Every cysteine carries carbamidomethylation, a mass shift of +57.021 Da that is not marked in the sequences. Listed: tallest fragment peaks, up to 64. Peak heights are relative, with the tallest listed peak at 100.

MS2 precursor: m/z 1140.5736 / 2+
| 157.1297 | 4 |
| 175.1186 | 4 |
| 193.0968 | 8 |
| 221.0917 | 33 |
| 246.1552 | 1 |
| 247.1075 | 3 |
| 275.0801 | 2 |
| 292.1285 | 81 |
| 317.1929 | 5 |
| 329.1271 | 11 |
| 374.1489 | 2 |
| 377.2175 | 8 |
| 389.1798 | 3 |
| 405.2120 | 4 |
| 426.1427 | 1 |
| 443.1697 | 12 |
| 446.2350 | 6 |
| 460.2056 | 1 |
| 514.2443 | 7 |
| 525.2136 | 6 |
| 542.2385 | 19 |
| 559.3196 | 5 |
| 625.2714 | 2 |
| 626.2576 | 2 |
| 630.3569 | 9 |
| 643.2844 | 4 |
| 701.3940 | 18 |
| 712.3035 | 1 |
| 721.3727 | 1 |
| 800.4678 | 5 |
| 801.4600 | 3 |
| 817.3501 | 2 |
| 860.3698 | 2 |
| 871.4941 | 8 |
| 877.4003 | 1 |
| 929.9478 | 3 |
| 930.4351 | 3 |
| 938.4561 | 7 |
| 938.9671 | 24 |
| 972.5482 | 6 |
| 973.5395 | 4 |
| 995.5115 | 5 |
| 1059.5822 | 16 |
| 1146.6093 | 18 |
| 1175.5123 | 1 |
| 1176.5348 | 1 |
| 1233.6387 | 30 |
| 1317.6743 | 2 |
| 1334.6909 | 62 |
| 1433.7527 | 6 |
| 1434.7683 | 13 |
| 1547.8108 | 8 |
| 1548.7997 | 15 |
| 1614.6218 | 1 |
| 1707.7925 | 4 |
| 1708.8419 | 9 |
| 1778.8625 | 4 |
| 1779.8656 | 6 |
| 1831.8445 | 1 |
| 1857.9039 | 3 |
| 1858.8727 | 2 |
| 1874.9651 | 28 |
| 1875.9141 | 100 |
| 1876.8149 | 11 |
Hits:
1. GYAIPACNVTSSSTAVAALEAAR, 0.99
Mods: only the fixed ones; Molecular formula: C96H158N28O34S; Calculated monoisotopic mass: 2279.1216 Da; Mass error: +4.8 ppm; Intensity explained: 76%; Cleavages seen: 20 of 22; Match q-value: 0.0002; Protein: Fructose-bisphosphate aldolase (SMACR_08213, A0A8S8ZDL3); Position in protein: 30-52; Protein's organism: Sordaria macrospora; Termini: one end was not made by the enzyme; Residues whose order the peaks leave open: G1-Y2, A6-C7
Peak annotations: y1 = 175.1186, a2 = 193.0968, b2 = 221.0917, y2 = 246.1552, int. CN = 275.0801, b3 = 292.1285, y3 = 317.1929, int. PAC = 329.1271, int. CNV = 374.1489, a4 = 377.2175, b4 = 405.2120, int. PACN = 443.1697, y4 = 446.2350, int. PACNV = 542.2385, y5 = 559.3196, y6 = 630.3569, int. PACNVT = 643.2844, y7 = 701.3940, y8 = 800.4678, y9 = 871.4941, y19-17^2+ = 929.9478, y19^2+ = 938.4561, y10 = 972.5482, y11 = 1059.5822, y12 = 1146.6093, y13 = 1233.6387, y14-17 = 1317.6743, y14 = 1334.6909, y15 = 1433.7527, y16 = 1547.8108, y18 = 1778.8625, y18 M+1 = 1779.8656, y19-18 = 1857.9039, y19-17 = 1858.8727, y19 = 1875.9141

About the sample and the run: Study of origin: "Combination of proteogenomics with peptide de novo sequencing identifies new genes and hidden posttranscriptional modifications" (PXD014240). Derived from Sordaria macrospora. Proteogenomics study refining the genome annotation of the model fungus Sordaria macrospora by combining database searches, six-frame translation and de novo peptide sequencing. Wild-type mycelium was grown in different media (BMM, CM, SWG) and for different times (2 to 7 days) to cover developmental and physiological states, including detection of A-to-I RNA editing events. Recorded for this sample: strain: R19027 (wild type); genotype: wild type; genome: PRJNA391581; material: mycelium; time: 7 days; medium: BMM liquid medium; method: trypsin digestion, pH 8. Digestion enzyme: trypsin.